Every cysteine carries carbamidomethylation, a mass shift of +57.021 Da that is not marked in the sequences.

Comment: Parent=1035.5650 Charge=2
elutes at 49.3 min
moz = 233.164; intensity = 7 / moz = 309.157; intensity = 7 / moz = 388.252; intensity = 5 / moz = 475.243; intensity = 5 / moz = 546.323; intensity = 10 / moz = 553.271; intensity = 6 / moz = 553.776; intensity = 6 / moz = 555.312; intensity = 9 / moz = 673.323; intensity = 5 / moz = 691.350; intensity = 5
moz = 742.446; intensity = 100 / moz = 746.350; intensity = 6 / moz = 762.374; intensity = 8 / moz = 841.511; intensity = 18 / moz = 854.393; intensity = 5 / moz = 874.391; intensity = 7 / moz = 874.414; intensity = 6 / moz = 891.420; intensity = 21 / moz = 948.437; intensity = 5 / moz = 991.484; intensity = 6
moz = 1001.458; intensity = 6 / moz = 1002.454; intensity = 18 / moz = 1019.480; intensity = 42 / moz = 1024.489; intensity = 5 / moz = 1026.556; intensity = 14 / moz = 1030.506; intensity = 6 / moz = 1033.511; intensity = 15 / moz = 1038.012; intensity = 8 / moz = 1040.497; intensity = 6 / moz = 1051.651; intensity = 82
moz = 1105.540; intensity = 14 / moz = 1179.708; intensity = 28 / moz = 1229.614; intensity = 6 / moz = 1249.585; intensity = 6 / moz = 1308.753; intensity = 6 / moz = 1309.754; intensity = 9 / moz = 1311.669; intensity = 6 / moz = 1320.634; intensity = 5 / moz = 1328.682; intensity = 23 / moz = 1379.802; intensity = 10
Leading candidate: FITNTNAEGAPIVPVSAQLK (prob. 0.90)
Modified residues: none; Bonds covered: 9 of 19; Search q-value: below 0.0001; Neutral mass: 2069.115 Da
Fragment ions: 388.252 is y3 +QLK | 546.323 is y5 +SA | 742.446 is y7 +PV | 841.511 is y8 +V | 1051.651 is y10 +PI | 1179.708 is y12 +GA | 1308.753 is y13 +E | 1379.802 is y14 +A | 762.374 is b7 | 891.420 is b8 +E | 948.437 is b9 +G | 1019.480 is b10 +A | 1229.614 is b12 +PI | 1328.682 is b13 +V | 673.323 is b6-H2O | 874.391 is b8-NH3 | 1001.458 is b10-H2O | 1002.454 is b10-NH3 | 1311.669 is b13-NH3 | 233.164 is a2 | 991.484 is a10 | 1026.556 is p-H2O^2 | 1309.754 is y13 13C

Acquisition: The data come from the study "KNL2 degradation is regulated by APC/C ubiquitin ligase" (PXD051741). Species: Arabidopsis thaliana. The sample: extract: IgG bead affinity purification, in-gel tryptic digest. Proteolytic enzyme: trypsin. Source instrument: maXis.